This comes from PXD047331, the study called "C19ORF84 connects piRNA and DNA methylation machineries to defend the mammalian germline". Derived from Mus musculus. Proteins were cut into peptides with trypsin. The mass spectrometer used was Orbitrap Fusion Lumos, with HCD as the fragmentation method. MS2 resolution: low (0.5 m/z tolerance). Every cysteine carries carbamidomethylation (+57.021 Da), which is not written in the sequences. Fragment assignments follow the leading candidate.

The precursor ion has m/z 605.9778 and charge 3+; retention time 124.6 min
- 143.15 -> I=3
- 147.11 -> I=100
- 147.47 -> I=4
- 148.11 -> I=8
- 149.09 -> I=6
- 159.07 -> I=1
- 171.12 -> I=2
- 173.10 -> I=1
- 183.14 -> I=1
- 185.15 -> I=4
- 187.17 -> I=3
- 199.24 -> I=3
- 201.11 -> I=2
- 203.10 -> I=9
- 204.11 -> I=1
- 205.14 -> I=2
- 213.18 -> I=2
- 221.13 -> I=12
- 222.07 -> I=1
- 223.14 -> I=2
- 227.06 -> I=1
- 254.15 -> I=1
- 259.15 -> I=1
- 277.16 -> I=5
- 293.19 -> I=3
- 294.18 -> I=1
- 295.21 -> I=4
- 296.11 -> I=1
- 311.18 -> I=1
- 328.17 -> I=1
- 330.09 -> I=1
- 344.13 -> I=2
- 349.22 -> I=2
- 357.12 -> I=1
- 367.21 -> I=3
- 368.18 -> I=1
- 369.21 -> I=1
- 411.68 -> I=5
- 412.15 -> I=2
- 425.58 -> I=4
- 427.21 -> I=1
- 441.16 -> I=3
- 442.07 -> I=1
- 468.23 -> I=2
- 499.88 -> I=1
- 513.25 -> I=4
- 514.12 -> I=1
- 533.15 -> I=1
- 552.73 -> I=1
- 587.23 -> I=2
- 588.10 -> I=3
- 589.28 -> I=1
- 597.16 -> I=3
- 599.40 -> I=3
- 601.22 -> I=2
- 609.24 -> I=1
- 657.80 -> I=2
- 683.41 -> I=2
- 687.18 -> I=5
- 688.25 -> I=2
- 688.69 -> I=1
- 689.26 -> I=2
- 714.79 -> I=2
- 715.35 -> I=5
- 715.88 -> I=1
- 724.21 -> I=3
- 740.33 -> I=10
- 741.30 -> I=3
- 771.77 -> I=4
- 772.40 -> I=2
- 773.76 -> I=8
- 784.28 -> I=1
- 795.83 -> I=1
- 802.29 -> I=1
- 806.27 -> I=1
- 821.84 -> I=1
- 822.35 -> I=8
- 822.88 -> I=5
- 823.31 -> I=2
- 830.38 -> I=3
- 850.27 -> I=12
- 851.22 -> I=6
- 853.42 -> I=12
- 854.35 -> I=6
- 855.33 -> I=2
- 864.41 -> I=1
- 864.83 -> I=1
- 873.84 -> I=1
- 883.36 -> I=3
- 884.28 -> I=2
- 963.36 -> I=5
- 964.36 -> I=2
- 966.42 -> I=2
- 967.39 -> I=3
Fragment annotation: y1 = 147.11, y6 = 740.33, y7 = 853.42, b2 = 205.14, b6 = 687.18, b7 = 850.27, b7^2 = 425.58, b8 = 963.36, y2-NH3 = 277.16, b4-NH3 = 441.16, b4-NH3+i = 442.07, b6+i = 688.25, y6+i = 741.30, b7+i = 851.22, y7+i = 854.35, b8+i = 964.36
Potential peptides:
1. M(+15.99)GRPDNYIIGFELFK, probability 0.90
Formula: C84H126N20O23S | Backbone bonds with an ion: 6 of 14 | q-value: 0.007 | Protein: Calpain-6 (Capn6, O35646) | Location: 413-427 | Species: Mus musculus | Stretches of unproven order: M1-G2, R3-N6, G10-F14